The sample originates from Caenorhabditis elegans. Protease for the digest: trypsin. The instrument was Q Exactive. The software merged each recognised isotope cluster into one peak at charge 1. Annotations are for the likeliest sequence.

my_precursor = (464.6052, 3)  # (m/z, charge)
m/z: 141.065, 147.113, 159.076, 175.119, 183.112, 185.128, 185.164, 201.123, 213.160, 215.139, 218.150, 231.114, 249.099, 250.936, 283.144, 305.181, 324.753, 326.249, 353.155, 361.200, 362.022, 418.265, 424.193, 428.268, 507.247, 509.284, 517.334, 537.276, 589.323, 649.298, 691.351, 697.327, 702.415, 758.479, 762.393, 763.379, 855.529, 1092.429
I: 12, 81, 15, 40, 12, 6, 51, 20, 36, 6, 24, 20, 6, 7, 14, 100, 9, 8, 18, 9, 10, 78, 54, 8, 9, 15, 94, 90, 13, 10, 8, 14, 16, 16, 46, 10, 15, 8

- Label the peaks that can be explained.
  141.07 is b(2)-18, 147.11 is y(1), 159.08 is b(2), 185.13 is int AL, 185.16 is int LV-28, 201.12 is y(2)-17, 213.16 is int LV, 218.15 is y(2), 305.18 is y(3), 353.16 is int SQH, 418.27 is y(4), 424.19 is b(4), 428.27 is y(9)^2, 509.28 is a(5), 517.33 is y(5), 537.28 is b(5), 691.35 is b(7), 758.48 is y(8), 762.39 is b(8), 855.53 is y(9)

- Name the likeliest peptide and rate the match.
  ASQHIPGALVISAK (0.99)